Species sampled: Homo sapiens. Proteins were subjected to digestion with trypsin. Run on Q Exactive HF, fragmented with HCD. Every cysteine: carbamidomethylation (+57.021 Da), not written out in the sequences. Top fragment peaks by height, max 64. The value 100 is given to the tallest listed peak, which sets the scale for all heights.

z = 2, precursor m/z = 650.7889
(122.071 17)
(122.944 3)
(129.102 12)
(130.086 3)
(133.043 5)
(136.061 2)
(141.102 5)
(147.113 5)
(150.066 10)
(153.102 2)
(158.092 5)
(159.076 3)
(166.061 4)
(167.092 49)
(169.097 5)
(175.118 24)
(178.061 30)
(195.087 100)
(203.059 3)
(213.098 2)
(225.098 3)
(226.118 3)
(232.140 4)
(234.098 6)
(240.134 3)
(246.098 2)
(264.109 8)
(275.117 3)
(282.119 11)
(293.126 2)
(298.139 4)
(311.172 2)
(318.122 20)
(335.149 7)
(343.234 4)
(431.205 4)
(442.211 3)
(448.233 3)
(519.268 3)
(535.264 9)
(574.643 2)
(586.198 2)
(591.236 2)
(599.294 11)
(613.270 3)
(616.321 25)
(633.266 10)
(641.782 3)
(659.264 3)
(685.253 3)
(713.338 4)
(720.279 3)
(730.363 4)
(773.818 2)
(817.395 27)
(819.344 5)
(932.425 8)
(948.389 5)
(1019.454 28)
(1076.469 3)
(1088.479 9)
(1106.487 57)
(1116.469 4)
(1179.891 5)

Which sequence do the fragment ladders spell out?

The precursor has m/z 650.7889 and charge 2+, which gives a neutral mass of 1299.563 Da.

y series, read from the C-terminus, starting from water plus a proton (19.018):
y1 175.118: +156.100 = R
y2 335.149: +160.031 = C(+57.02)
y3 448.233: +113.084 = L/I
y4 519.268: +71.035 = A
y5 616.321: +97.053 = P
y6 730.363: +114.042 = N
y7 817.395: +87.032 = S
y8 932.425: +115.030 = D
y9 1019.454: +87.029 = S
y10 1106.487: +87.033 = S
Beyond the last y ion, up to the whole peptide (MH+): 194.08 = possibly G + H

Series: b; read from: N-terminus; start: a proton (1.007):
b2 195.087: +194.080 = possibly G + H
b3 282.119: +87.032 = S
b? 685.253: +403.134 = a gap, left open

The steps fix <194.080>SSDSNPALCR, where a mass stands for residues that they leave open. Each L may be isoleucine.

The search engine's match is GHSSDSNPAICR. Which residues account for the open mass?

- GH: calculated 194.080, observed 194.080
Calculated mass 1299.563 Da; observed 1299.563 Da.

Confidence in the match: 0.99
Marked peaks: 175.118 [y(1)], 335.149 [y(2)], 448.233 [y(3)], 519.268 [y(4)], 616.321 [y(5)], 730.363 [y(6)], 817.395 [y(7)], 932.425 [y(8)], 1019.454 [y(9)], 1106.487 [y(10)], 195.087 [b(2)], 282.119 [b(3)], 685.253 [b(7)], 158.092 [y(1)-NH3], 318.122 [y(2)-NH3], 431.205 [y(3)-NH3], 599.294 [y(5)-NH3], 713.338 [y(6)-NH3], 1088.479 [y(10)-H2O], 613.270 [y(11)-H2O^2], 264.109 [b(3)-H2O], 167.092 [a(2)], 641.782 [precursor-H2O^2], 141.102 [PA-CO internal], 169.097 [PA internal], 225.098 [HS internal], 442.211 [PAIC internal], 133.043 [imm(C(cam))]